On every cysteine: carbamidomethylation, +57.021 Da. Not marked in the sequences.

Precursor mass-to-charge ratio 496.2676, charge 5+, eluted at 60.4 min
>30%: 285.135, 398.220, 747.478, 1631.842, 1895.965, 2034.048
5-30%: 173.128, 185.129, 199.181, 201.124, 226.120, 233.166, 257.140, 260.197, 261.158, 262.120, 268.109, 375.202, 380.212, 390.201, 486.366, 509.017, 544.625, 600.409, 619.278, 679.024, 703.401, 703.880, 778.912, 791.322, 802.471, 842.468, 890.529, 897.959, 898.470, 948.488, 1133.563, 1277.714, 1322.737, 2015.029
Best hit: ALLFHPDKYDGDETKFNLILK (prob. 90%)
Molecular formula: C116H177N27O33
Error: +0.6 ppm
Intensity explained: 45%
Backbone bonds with an ion: 7 of 20
Protein match: U2-type spliceosomal complex subunit (CAALFM_C404930CA, Q5A6A5)
Organism: Candida albicans
Annotation: 185.129 (b2+), 260.197 (y2+), 375.202 (int(FNL)), 398.220 (int(LFH)), 486.366 (y4+), 600.409 (y5+), 619.278 (int(PDKYD)), 747.478 (y6+), 948.488 (y16++), 1277.714 (y11+), 1895.965 (y16+), 2015.029 (y17-H2O+)

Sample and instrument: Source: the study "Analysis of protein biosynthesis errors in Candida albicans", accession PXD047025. Sampled organism(s): Candida albicans. Sample conditions: strain: T0; genotype: wild type; material: cells; medium: YPD; time: exponential phase (OD 1.0-1.5). Cleaved with trypsin. Instrument = Q Exactive.